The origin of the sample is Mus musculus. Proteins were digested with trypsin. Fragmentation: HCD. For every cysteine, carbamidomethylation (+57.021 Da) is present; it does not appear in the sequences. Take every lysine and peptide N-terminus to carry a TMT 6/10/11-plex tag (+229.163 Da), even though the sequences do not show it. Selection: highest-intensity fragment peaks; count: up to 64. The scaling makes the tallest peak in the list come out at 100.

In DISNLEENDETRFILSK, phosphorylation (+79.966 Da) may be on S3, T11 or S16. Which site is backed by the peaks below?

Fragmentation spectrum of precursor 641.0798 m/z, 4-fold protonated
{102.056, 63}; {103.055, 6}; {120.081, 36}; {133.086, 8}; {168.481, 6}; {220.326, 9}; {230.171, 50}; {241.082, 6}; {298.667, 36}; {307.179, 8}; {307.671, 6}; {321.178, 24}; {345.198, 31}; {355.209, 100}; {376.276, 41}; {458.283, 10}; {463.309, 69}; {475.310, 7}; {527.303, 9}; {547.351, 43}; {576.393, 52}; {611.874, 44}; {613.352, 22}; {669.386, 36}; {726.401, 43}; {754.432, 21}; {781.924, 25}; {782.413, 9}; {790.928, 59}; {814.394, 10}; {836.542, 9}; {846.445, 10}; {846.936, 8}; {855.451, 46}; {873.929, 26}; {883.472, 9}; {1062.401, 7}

With the modification on S3 there is a fit to y8²⁺ at 611.874, y11²⁺ at 790.928 and y12²⁺ at 855.451; with it on T11 there is not. When tested against y2 at 463.309, y3 at 576.393 and y11²⁺ at 790.928, the placement at S3 holds and the placement at S16 does not. The peptide is DIS[+79.9663]NLEENDETRFILSK; the site is S3.

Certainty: 99%
Peak annotations: 102.056 [immonium E] | 120.081 [immonium F] | 230.171 [cleaved tag] | 345.198 [b1] | 376.276 [y1] | 458.283 [b2] | 463.309 [y2] | 527.303 [b3-H3PO4] | 547.351 [y7²⁺] | 576.393 [y3] | 611.874 [y8²⁺] | 669.386 [y9²⁺] | 726.401 [y10²⁺] | 754.432 [b5-H3PO4] | 781.924 [y11-H2O²⁺] | 782.413 [y11-NH3²⁺] | 790.928 [y11²⁺] | 814.394 [b12-H3PO4²⁺] | 836.542 [y5] | 846.445 [y12-H2O²⁺] | 846.936 [y12-NH3²⁺] | 855.451 [y12²⁺] | 883.472 [b6-H3PO4]